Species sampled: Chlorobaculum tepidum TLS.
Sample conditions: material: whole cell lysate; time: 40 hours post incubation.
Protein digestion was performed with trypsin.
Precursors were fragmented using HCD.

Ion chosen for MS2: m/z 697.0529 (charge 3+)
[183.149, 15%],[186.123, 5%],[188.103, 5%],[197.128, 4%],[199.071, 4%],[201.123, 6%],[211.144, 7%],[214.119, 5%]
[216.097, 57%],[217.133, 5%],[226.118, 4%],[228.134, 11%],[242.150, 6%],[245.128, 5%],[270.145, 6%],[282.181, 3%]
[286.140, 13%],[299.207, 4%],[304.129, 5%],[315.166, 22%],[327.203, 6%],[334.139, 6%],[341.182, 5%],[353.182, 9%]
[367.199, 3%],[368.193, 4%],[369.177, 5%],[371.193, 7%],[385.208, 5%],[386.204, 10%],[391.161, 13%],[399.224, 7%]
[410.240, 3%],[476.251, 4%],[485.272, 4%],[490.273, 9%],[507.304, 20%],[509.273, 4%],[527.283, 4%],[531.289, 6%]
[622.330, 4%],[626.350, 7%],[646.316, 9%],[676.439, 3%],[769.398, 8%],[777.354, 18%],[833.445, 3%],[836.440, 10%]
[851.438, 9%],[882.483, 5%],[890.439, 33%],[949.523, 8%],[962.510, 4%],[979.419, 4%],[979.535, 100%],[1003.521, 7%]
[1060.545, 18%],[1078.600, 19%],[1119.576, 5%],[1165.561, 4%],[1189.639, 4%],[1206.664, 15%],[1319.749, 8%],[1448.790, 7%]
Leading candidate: TNVAVGVELQVPIFDGFRK (prob. 99%)
Modifications: none
Calculated mass: 2088.1368 Da
Cleavages seen: 13 of 18
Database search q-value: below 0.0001
Protein: Outer membrane protein, putative (CT0107, Q8KG61)
Precursor neutral mass: 2088.137 Da
Residues whose order the peaks leave open: T1-N2, G6-V7, G16-K19
Fragment matches: 979.535 y8, 216.097 b2, 315.166 b3, 507.304 y4, 1078.600 y9, 183.149 internal PI-CO, 1206.664 y10, 286.140 internal GVE, 228.134 internal QV, 386.204 b4, 353.182 internal ELQ-H2O, 490.273 y8++, 769.398 y6, 1319.749 y11, 371.193 internal ELQ, 211.144 internal PI, 1448.790 y12, 399.224 internal GVEL, 531.289 y9-NH3++, 242.150 internal LQ, 327.203 internal VAVG, 369.177 b4-NH3, 186.123 internal NV-CO, 217.133 y3-NH3++, 214.119 internal NV, 385.208 internal VGVE, 882.483 y7, 188.103 a2, 368.193 b4-H2O, 485.272 b5, 199.071 b2-NH3, 962.510 y8-NH3, 197.128 internal VP, 622.330 y5